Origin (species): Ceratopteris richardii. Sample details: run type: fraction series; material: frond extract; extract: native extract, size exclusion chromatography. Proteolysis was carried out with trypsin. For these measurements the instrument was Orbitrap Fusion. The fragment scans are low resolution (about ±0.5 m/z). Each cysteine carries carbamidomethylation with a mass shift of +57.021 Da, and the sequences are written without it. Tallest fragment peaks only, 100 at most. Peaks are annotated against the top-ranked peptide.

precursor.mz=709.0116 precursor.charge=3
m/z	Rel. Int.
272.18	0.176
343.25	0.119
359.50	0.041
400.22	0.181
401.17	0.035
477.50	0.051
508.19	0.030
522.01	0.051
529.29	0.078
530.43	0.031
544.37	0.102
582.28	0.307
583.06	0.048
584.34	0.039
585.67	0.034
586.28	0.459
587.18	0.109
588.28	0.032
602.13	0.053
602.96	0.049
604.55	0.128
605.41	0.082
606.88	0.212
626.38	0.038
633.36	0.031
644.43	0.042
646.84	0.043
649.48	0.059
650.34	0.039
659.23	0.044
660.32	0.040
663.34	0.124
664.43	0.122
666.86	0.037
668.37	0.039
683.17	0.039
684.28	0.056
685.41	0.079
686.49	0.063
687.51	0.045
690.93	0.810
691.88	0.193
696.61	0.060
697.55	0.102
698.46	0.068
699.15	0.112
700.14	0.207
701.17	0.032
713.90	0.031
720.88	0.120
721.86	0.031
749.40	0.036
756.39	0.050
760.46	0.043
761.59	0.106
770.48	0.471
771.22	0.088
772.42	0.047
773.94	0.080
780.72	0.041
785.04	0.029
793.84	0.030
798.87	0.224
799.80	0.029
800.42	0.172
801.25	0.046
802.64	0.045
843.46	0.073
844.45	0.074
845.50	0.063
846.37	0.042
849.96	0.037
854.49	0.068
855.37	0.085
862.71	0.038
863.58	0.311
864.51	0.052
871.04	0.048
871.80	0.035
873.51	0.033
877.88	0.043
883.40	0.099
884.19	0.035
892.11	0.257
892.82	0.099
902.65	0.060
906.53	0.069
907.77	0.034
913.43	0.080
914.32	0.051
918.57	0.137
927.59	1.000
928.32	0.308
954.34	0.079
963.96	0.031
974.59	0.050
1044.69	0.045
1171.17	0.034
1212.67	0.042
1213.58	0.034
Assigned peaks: {"272.18": "y2", "343.25": "y3", "400.22": "y4", "529.29": "y5", "586.28": "y6", "685.41": "y7", "800.42": "y8", "913.43": "y9", "773.94": "y14 2+", "855.37": "b8", "606.88": "b11 2+", "663.34": "b12 2+", "720.88": "b13 2+", "770.48": "b14 2+", "798.87": "b15 2+", "863.58": "b16 2+", "892.11": "b17 2+", "927.59": "b18 2+", "668.37": "y7-NH3", "761.59": "b14-H2O 2+", "918.57": "b18-H2O 2+", "883.40": "b17-H2O 2+ or b17-NH3 2+", "401.17": "y4 isotope", "530.43": "y5 isotope", "587.18": "y6 isotope", "801.25": "y8 isotope", "914.32": "y9 isotope"}
Sequence: HPAADSLYVEEIDVGEGAPR 99%
Monoisotopic mass: 2124.0124 Da; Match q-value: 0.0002; Protein: methionine--tRNA ligase (KP509_08G035400, A0A8T2UFG6); Protein positions: 655-674; Species: Ceratopteris richardii; Residues whose order the peaks leave open: H1-S6, L7-Y8, V9-E11, P19-R20